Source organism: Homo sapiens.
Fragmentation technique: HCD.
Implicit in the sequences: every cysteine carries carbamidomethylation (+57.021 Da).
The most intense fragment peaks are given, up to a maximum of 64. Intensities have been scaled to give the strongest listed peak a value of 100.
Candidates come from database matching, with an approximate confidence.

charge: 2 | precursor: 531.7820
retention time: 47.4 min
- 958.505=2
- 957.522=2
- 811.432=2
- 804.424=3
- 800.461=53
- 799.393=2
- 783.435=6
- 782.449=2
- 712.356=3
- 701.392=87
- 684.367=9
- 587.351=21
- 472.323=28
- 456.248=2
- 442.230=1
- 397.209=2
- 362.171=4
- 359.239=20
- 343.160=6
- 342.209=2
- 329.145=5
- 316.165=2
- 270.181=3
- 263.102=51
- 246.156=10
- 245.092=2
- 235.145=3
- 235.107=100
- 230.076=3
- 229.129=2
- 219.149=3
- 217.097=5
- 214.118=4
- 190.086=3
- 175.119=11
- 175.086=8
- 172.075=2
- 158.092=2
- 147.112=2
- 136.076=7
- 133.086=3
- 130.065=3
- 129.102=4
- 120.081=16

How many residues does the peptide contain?
It has 9 residues.

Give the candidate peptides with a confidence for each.
DFVNDIIAR
Chance of being right: 99%
Also possible: -

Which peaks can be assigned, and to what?
120.081 imm F; 158.092 y1-NH3; 175.119 y1; 214.118 int VN; 229.129 y2-NH3; 230.076 int ND; 235.107 a2; 245.092 b2-H2O; 246.156 y2; 263.102 b2; 329.145 int VND; 342.209 y3-NH3; 343.160 int NDI; 359.239 y3; 362.171 b3; 442.230 int VNDI; 456.248 int NDII; 472.323 y4; 587.351 y5; 684.367 y6-NH3; 701.392 y6; 782.449 y7-H2O; 783.435 y7-NH3; 799.393 b7-H2O; 800.461 y7

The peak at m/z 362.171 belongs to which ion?
m/z 362.171 is assigned as b3, that is, the first 3 residues (DFV), charge 1+.